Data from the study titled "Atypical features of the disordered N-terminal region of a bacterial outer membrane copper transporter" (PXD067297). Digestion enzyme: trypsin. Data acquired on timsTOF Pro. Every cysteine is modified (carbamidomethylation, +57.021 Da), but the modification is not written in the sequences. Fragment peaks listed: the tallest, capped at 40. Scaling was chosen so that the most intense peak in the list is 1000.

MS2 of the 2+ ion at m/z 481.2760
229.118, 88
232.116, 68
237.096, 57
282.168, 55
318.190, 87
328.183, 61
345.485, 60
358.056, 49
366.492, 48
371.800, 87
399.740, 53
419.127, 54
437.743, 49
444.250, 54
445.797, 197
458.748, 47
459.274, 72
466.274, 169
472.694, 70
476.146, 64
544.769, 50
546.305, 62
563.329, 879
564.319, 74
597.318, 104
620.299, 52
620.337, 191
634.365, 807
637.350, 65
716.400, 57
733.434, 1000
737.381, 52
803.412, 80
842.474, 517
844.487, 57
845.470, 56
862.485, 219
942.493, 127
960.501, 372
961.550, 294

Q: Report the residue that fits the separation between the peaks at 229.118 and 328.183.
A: For a gap of 99.065, the match is valine (V), with residue mass 99.068.

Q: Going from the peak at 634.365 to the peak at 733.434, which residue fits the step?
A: Between the peaks lies a gap of 99.069, matching valine (V), for which the residue mass is 99.068.

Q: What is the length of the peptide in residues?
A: Residue count: 8.

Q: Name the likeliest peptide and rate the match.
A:
1. VEVAPYKR, almost certain, 99%

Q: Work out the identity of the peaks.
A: y(6)+ at 733.434; y(4)+ at 563.329; y(5)+ at 634.365; parent+ at 961.550; y(3)+ at 466.274; b(2)+ at 229.118; y(4)-NH3+ at 546.305; b(3)+ at 328.183; y(4)++ at 282.168

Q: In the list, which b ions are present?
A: b2 and b3.

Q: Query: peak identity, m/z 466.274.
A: Ion y(3)+ is the peak at m/z 466.274: the last 3 residues (YKR), charge 1+.

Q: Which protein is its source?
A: Cysteine--tRNA ligase (cysS, B8GZS3), residues 171 to 178.

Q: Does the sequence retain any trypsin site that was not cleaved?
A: Total missed: 1 (after K7).